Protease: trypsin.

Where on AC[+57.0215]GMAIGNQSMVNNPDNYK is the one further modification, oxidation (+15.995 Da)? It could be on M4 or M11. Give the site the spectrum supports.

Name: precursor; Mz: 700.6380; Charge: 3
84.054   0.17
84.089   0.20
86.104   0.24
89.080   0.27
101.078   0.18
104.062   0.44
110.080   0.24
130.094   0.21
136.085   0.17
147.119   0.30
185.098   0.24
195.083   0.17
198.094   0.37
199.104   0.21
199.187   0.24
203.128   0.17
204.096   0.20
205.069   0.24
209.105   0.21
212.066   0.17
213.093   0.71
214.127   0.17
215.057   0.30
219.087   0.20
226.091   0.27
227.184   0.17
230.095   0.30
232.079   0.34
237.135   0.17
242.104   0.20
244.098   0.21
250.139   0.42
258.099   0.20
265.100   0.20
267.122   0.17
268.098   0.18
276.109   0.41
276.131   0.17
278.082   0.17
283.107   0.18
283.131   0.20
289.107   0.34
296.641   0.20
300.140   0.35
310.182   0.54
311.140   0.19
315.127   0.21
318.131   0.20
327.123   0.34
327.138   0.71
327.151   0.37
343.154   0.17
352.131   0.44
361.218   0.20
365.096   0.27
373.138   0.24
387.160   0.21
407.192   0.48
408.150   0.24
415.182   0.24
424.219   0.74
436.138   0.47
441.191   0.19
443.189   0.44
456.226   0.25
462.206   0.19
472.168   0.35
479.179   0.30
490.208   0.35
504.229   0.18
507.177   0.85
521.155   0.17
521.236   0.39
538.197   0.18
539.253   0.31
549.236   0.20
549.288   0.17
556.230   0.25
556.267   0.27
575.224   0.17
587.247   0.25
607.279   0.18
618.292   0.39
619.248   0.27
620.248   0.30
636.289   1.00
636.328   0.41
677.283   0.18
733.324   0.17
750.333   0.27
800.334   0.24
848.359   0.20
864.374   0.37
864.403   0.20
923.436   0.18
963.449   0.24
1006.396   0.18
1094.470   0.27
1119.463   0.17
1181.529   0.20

Evidence: b4 at 436.138, b5 at 507.177 and b6 at 620.248. Fits M4. Does not fit M11. The site is M4, that is, AC[+57.0215]GM[+15.9949]AIGNQSMVNNPDNYK.

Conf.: 98%
Identified fragments: y2 +YK (310.182); y3 +N (424.219); y4 +D (539.253); y5 +P (636.289); y6 +N (750.333); y7 +N (864.374); y8 +V (963.449); y10 +SM (1181.529); b2 +AC[+57.0215] (232.079); b4 +GM[+15.9949] (436.138); b5 +A (507.177); b6 +I (620.248); b7 +G (677.283); b10 +NQS (1006.396); y3-NH3 (407.192); y4-H2O (521.236); y5-H2O (618.292); y6-NH3 (733.324); int. C[+57.0215]GM[+15.9949] (365.096); int. GNQS (387.160)